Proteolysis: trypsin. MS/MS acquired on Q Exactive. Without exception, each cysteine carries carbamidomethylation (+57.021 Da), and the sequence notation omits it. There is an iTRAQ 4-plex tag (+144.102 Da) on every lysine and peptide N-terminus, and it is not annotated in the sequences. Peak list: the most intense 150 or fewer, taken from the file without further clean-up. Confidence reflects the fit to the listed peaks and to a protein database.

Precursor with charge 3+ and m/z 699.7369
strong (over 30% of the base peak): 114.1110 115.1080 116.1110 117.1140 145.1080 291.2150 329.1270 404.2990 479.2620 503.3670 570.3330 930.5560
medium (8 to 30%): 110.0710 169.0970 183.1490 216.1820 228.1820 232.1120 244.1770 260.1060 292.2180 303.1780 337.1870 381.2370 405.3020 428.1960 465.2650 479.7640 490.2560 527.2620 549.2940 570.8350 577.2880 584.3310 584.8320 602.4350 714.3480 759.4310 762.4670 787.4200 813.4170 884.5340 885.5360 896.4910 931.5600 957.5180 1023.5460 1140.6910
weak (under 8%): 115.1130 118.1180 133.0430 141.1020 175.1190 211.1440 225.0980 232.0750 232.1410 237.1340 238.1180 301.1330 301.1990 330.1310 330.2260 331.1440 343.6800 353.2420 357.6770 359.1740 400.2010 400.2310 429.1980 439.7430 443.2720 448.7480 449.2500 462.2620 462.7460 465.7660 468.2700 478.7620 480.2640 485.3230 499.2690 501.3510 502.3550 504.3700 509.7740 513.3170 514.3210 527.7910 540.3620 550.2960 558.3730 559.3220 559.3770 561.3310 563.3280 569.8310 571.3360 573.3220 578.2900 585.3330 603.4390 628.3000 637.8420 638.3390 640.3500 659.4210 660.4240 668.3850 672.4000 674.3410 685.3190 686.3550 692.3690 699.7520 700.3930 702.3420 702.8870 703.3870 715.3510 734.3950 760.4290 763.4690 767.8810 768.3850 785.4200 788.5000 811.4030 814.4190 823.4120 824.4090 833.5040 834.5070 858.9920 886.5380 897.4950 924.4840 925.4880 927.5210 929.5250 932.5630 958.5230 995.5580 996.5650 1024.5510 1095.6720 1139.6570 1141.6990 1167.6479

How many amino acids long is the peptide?
The peptide has 15 residues.

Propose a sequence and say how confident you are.
VHSCGKPIPACVVLK (confidence 99%)

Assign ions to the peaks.
- immonium H, 110.07
- reporter ion, 114.11
- reporter ion, 115.11
- reporter ion, 115.11
- reporter ion, 116.11
- reporter ion, 117.11
- reporter ion isotope, 118.12
- immonium C(cam), 133.04
- intact tag, 145.11
- a1, 216.18
- b1, 244.18
- y1, 291.22
- y1 isotope, 292.22
- int PAC, 329.13
- int PAC isotope, 330.13
- int ACV, 331.14
- a2, 353.24
- int CVV, 359.17
- b2, 381.24
- y2, 404.30
- y2 isotope, 405.30
- int PACV, 428.20
- int PACV isotope, 429.20
- b3, 468.27
- b6^2+, 479.26
- b6^2+ isotope, 479.76
- b6^2+ 2nd isotope, 480.26
- int CGK, 490.26
- y3, 503.37
- y3 isotope, 504.37
- int PACVV, 527.26
- b7^2+, 527.79
- int GKPI, 540.36
- int SCGK, 577.29
- int SCGK isotope, 578.29
- b8^2+, 584.33
- b8^2+ isotope, 584.83
- b8^2+ 2nd isotope, 585.33
- y4, 602.44
- y4 isotope, 603.44
- b4, 628.30
- int PACVVL, 640.35
- b5, 685.32
- y5, 762.47
- y5 isotope, 763.47
- y6, 833.50
- y6 isotope, 834.51
- y13^2+, 858.99
- y14^2+, 927.52
- a6, 929.53
- y7, 930.56
- y7 isotope, 931.56
- y7 2nd isotope, 932.56
- b6, 957.52
- b6 isotope, 958.52
- a8, 1139.66
- y9, 1140.69
- y9 isotope, 1141.70
- b8, 1167.65

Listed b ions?
b1, b2, b3, b4, b5, b6, b7 and b8.

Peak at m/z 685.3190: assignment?
m/z 685.3190 is due to b5, that is, the first 5 residues (VHSCG), charge 1+.

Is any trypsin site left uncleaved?
None present.